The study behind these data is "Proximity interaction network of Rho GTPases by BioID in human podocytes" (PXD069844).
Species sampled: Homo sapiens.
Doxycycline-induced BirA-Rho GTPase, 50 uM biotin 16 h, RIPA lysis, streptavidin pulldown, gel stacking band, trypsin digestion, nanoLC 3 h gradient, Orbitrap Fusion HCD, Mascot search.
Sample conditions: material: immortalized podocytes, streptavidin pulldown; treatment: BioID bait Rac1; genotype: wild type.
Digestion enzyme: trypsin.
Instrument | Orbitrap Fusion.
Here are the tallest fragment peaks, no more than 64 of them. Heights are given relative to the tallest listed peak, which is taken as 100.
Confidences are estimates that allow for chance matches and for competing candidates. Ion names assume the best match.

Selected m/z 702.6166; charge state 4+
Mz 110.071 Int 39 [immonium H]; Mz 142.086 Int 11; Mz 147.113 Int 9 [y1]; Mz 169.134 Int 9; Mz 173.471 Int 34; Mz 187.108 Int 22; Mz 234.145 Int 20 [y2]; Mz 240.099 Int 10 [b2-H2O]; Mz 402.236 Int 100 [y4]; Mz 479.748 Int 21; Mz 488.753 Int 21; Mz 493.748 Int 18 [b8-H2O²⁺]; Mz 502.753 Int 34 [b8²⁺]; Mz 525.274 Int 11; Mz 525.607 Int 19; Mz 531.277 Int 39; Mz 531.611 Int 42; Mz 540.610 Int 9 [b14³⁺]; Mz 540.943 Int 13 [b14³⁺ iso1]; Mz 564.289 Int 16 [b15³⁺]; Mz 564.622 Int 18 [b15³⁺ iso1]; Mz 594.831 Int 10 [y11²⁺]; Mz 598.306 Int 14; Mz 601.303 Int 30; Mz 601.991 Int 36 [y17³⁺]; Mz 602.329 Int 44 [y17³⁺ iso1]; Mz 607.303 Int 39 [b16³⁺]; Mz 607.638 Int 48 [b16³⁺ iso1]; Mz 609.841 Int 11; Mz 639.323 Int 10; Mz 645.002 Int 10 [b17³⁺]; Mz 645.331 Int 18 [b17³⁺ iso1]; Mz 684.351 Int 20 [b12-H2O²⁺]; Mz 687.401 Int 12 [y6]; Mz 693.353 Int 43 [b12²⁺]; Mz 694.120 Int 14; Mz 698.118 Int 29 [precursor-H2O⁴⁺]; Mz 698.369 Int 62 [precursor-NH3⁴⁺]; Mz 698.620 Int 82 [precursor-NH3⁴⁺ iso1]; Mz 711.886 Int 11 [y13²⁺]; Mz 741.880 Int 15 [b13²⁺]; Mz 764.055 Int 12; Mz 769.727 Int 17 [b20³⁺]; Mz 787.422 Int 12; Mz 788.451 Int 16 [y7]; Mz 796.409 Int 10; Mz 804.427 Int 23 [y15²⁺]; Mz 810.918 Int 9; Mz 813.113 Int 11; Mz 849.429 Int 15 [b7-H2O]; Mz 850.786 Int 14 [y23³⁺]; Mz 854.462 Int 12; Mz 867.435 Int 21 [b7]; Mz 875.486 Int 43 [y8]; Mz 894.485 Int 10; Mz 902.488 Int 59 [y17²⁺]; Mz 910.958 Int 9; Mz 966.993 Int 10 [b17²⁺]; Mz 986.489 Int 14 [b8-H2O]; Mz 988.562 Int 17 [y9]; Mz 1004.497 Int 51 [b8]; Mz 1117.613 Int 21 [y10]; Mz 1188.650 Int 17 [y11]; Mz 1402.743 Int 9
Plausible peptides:
- EQDQRPLHPVANPHAEISTK(cm)VPASK | 0.70
- something unlisted | 0.30
Observed mass: 2806.437 Da